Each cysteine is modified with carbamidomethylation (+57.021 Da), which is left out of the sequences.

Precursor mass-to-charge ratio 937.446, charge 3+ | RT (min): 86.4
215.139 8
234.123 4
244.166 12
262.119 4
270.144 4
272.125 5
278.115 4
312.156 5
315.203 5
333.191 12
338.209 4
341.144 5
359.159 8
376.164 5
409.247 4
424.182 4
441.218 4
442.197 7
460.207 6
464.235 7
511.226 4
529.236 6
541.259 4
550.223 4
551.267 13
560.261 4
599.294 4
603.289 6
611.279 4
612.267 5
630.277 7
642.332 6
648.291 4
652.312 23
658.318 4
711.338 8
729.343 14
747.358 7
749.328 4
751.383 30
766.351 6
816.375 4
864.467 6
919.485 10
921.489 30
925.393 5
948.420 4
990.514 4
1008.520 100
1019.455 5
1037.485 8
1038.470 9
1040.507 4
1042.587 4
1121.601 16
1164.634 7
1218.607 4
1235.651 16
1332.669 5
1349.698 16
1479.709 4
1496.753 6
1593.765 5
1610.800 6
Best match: TSTSTSTVSNAYNFNNISGIVTSMWK
Posterior probability: 99%
Not ruled out: n/a
Modifications: none; Share of listed intensity explained: 65%; Bonds covered: 14 of 25; Source protein: Putative lipoprotein (PBR_1938, D8DWB0); Protein positions: 411-436; Protein's organism: Segatella baroniae; Cleavage: one end was not made by the enzyme; Residues the ladder does not order: T1-A11, W25-K26
Fragment matches: y2 = 333.19, y3 = 464.24, y4 = 551.27, y5 = 652.31, y6 = 751.38, y7 = 864.47, y8 = 921.49, y9 = 1008.52, y10 = 1121.60, y11 = 1235.65, y12 = 1349.70, y13 = 1496.75, y14 = 1610.80, b11 = 1037.49, y9-H2O = 990.51, y11-NH3 = 1218.61, y12-NH3 = 1332.67, y14-NH3 = 1593.77, b3-H2O = 272.13, b4-H2O = 359.16, b5-H2O = 460.21, b7-H2O = 648.29, b8-H2O = 747.36, b10-H2O = 948.42, b11-H2O = 1019.46, internal NF-CO = 234.12, internal NF = 262.12, internal YN = 278.12, internal NFN = 376.16

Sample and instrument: The sample comes from Segatella baroniae B14. Recorded for this sample: strain: B14; material: cells; medium: M2-B. Proteins were subjected to digestion with trypsin. Instrument and fragmentation method: Q Exactive HF, HCD.